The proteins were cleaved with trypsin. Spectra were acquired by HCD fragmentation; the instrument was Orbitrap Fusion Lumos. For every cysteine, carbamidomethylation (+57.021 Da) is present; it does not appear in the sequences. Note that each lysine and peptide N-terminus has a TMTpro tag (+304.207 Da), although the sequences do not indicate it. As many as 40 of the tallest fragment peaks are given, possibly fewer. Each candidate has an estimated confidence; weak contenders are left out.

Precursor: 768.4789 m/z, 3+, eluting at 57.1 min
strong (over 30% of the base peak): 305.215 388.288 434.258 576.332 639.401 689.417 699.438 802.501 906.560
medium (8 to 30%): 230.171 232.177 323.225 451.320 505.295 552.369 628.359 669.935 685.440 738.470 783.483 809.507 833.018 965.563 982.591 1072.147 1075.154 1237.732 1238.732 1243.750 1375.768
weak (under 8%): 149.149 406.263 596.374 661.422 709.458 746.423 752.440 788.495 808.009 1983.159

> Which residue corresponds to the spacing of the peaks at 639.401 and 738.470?
The step is 99.069; valine (V) has residue mass 99.068 and matches it.

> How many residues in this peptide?
13 residues.

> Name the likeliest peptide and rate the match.
EAAILYKPAVSTK
How sure: 99%

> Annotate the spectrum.
305.215 intact tag; 406.263 a1; 434.258 b1; 451.320 y1; 505.295 b2; 552.369 y2; 576.332 b3; 596.374 int(YK); 639.401 y3; 661.422 y7-NH3^2+; 669.935 y7^2+; 689.417 b4; 699.438 b7^2+; 709.458 int(LYK); 738.470 y4; 783.483 b9^2+; 802.501 b5; 808.009 y9^2+; 809.507 y5; 833.018 b10^2+; 906.560 y6; 965.563 b6